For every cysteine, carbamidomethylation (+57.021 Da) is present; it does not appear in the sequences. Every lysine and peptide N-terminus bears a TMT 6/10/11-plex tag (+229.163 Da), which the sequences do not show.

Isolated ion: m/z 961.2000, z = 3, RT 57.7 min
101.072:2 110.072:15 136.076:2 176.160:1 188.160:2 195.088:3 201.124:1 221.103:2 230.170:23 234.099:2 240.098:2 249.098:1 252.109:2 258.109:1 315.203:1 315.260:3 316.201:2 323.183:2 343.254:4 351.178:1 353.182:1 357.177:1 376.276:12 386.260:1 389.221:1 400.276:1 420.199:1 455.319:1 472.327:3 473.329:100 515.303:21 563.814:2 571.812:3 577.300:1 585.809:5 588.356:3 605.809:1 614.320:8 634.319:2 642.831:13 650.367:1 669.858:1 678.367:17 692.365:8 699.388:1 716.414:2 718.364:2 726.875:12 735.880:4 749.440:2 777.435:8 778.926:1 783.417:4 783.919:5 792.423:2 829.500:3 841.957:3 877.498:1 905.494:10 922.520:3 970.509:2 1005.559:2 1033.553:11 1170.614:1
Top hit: IGDYVQQHGGVSLVEQLLQDPK (0.99)
Modified residues: only the fixed ones | Formula: C123[13C]8H211N31[15N]2O39 | Error: +1.1 ppm | Share of listed intensity explained: 91% | Protein: Histidine--tRNA ligase, cytoplasmic (Hars1, Q61035) | Location: 267-288 | Neutral mass: 2880.578 Da | Order not shown by the fragments: E15-Q16
Annotated peaks:
101.07 → immonium Q
110.07 → immonium H
136.08 → immonium Y
195.09 → internal HG
201.12 → internal SL
230.17 → intact tag
240.10 → internal EQ-18
252.11 → internal HGG
258.11 → internal EQ
315.26 → a1
343.25 → b1
351.18 → internal HGGV
357.18 → internal VEQ
376.28 → y1
400.28 → b2
455.32 → y2-18
473.33 → y2
515.30 → b3
577.30 → b8-17^2+
585.81 → b8^2+
588.36 → y3
605.81 → b9-17^2+
614.32 → b9^2+
634.32 → b10-17^2+
642.83 → b10^2+
650.37 → a4
678.37 → b4
692.37 → b11^2+
699.39 → y4-17
716.41 → y4
726.88 → b12-18^2+
735.88 → b12^2+
749.44 → a5
777.44 → b5
783.42 → b13-18^2+
783.92 → b13-18^2+ iso1
792.42 → b13^2+
829.50 → y5
841.96 → b14^2+
877.50 → a6
905.49 → b6
970.51 → b16^2+
1005.56 → a7
1033.55 → b7
1170.61 → b8

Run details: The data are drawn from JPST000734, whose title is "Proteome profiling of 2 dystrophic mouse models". Origin (species): Mus musculus. Experimental condition: strain: C57BL/6 background; material: tibialis anterior muscle; health: mixed: healthy and Duchenne muscular dystrophy models; time: 16 weeks of age; multiplexed genotypes: wild type, mdx, mdx52 (3 mice each); fraction: IEF fraction 50. Protease: trypsin. Spectra from Q Exactive, fragmentation method HCD.